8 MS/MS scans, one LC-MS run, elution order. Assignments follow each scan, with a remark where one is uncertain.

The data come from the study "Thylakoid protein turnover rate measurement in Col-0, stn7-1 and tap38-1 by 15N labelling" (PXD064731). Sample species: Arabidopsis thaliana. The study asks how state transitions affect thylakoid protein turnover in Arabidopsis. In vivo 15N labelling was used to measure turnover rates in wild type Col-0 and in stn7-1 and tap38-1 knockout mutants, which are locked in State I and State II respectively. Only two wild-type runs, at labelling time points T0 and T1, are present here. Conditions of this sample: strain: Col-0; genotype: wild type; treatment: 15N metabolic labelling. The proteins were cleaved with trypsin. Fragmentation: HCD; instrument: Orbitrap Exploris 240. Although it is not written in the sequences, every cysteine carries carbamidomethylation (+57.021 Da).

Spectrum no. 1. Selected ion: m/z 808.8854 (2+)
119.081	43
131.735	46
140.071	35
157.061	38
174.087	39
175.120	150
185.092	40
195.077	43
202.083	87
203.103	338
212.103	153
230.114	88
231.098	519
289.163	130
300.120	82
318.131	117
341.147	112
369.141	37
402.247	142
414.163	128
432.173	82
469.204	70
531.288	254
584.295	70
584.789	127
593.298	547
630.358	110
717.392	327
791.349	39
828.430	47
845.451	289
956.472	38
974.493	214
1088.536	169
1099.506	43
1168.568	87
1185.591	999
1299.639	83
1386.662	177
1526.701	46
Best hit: TQ[Deamidated]SNPNEQSVELNR
Conf.: almost certain, 98%
Marked peaks: y_1 (175.120), y_2 (289.163), y_3 (402.247), y_4 (531.288), y_5 (630.358), y_6 (717.392), y_7 (845.451), y_8 (974.493), y_9 (1088.536), y_10 (1185.591), y_10^2+ (593.298), y_11 (1299.639), y_12 (1386.662), b_2 (231.098), b_3 (318.131), b_4 (432.173), y_7-NH3 (828.430), y_10-NH3 (1168.568), y_10-H2O^2+ (584.295), y_10-NH3^2+ (584.789), b_3-H2O (300.120), b_4-H2O (414.163), a_2 (203.103), int(SN-CO) (174.087), int(SN) (202.083), int(NP) (212.103), int(PNE) (341.147), int(PNEQ) (469.204)

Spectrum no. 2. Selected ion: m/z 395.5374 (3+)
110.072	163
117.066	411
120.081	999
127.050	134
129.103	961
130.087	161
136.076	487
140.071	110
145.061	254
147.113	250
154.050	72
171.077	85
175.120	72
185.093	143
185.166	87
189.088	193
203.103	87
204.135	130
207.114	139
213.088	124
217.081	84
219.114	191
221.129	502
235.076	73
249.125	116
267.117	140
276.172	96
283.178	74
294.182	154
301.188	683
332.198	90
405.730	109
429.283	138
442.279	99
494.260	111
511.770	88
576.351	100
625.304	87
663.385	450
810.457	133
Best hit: GSETFSFKPGK
Conf.: almost certain, 99%
Marked peaks: y_1 (147.113), y_2 (204.135), y_3 (301.188), y_4 (429.283), y_5 (576.351), y_6 (663.385), y_6^2+ (332.198), y_7 (810.457), y_7^2+ (405.730), b_2 (145.061), y_1-H2O (129.103), y_1-NH3 (130.087), y_3-H2O (283.178), y_9-H2O^2+ (511.770), b_2-H2O (127.050), a_2 (117.066), int(SE-CO) (189.088), int(SE) (217.081), int(TF-CO) (221.129), int(TF) (249.125), int(FK) (276.172), Imm-F (120.081)

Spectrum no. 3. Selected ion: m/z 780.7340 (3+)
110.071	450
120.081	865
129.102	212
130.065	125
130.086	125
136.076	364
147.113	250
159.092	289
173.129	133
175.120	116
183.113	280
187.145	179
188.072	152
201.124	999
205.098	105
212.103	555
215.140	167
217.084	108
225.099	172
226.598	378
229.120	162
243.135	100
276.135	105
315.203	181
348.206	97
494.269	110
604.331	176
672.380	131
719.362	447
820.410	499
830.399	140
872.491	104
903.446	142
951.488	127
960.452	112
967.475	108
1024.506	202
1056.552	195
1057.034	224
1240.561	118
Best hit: EVPNPIHLTVDTGFTN[Deamidated]GEGTIK
Conf.: highly likely, 90%
Marked peaks: y_1 (147.113), y_6 (604.331), y_7 (719.362), y_8 (820.410), y_9 (967.475), y_10 (1024.506), y_12 (1240.561), y_20^2+ (1056.552), b_2 (229.120), y_1-H2O (129.102), y_1-NH3 (130.086), a_2 (201.124), int(LT-CO) (187.145), int(GF) (205.098), int(PN) (212.103), int(LT) (215.140), int(DT) (217.084), int(PIH) (348.206), Imm-H (110.071), Imm-F (120.081)

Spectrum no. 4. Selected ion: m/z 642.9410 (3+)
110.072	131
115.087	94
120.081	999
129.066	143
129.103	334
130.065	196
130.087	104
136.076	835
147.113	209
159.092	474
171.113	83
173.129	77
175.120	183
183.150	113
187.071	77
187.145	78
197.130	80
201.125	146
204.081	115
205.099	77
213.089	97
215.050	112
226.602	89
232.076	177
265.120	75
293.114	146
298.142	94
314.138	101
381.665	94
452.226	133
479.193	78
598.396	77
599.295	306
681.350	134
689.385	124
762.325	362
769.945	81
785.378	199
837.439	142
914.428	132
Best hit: GAEEFGEYEEWFNYR picked at isotope +1
Conf.: highly likely, 90%
Marked peaks: y_1 (175.120), y_3 (452.226), y_4 (599.295), y_5 (785.378), y_6 (914.428), b_2 (129.066), int(GE) (187.071), int(FG) (205.099), int(EY-CO) (265.120), int(EY) (293.114), Imm-F (120.081), Imm-Y (136.076), Imm-W (159.092)

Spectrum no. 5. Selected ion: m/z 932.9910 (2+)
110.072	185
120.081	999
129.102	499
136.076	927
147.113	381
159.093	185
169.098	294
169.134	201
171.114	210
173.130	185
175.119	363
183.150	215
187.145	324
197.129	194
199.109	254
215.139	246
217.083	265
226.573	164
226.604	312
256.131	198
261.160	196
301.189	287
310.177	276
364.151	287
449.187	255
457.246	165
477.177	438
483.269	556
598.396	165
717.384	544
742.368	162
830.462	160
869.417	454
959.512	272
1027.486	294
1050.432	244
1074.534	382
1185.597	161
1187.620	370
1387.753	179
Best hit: SEFLSLLDEIPHPPNR picked at isotope +1
Conf.: almost certain, 99%
Marked peaks: y_1 (175.119), y_4 (483.269), y_6 (717.384), y_7 (830.462), y_8 (959.512), y_9 (1074.534), y_10 (1187.620), y_12 (1387.753), b_2 (217.083), b_3 (364.151), Imm-H (110.072), Imm-F (120.081)

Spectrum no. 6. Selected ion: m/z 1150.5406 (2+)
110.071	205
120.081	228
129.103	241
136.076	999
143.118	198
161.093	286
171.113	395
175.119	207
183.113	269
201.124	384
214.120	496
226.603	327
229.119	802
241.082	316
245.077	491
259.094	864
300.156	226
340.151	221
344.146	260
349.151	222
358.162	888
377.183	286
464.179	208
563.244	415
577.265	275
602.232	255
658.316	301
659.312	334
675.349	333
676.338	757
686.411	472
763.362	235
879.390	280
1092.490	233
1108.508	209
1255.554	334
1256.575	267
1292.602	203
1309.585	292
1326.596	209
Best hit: VNYAN[Deamidated]ISTNNYALDEVEEVAA
Conf.: highly likely, 85%
Marked peaks: y_2 (161.093), b_2 (214.120), b_3 (377.183), b_5 (563.244), b_6 (676.338), b_7 (763.362), b_10 (1092.490), b_11 (1255.554), b_12 (1326.596), b_6-H2O (658.316), b_6-NH3 (659.312), b_12-NH3 (1309.585), int(AN[Deamidated]I) (300.156), int(LDE-H2O) (340.151), int(DEV) (344.146), int(NYA) (349.151), int(LDE) (358.162), int(NYAN[Deamidated]) (464.179), Imm-Y (136.076)

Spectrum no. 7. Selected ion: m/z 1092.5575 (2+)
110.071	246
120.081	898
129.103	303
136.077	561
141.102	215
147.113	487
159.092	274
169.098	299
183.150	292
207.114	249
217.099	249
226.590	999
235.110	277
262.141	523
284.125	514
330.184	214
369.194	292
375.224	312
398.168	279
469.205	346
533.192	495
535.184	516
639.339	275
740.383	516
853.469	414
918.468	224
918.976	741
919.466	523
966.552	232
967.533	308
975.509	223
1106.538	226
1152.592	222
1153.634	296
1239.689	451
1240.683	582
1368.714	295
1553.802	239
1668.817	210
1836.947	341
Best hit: FSLPADNAQ[Deamidated]SWLLTTYLDK
Conf.: more likely than not, 80%
Marked peaks: y_1 (147.113), y_2 (262.141), y_3 (375.224), y_5 (639.339), y_6 (740.383), y_7 (853.469), y_8 (966.552), y_11 (1368.714), y_13 (1553.802), y_14 (1668.817), y_17^2+ (975.509), b_2 (235.110), y_1-H2O (129.103), b_2-H2O (217.099), b_3-H2O (330.184), a_2 (207.114), int(PA-CO) (141.102), int(PA) (169.098), int(PAD) (284.125), int(PADN) (398.168), int(PADNA) (469.205), Imm-F (120.081), Imm-Y (136.077), Imm-W (159.092)

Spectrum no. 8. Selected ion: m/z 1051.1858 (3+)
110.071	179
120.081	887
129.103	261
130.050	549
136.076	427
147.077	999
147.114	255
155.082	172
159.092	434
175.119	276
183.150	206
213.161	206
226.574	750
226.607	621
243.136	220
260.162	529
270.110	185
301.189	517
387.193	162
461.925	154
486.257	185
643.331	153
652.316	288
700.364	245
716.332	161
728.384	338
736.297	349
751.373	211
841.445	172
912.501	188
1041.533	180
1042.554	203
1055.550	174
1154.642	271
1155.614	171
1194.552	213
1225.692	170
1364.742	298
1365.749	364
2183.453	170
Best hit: VLSGEIELAELAEMTGFSLDQANETNQLQ picked at isotope +1
Conf.: more likely than not, 75%
Not ruled out: VLSGEIELAELAEMTGFSLDQAN[Deamidated]ETNQLQ, less likely, 5%
Marked peaks, assuming the first: y_1 (147.077), y_2 (260.162), b_2 (213.161), b_5 (486.257), b_7 (728.384), b_9 (912.501), b_11 (1154.642), y_1-NH3 (130.050), y_2-NH3 (243.136), Imm-F (120.081)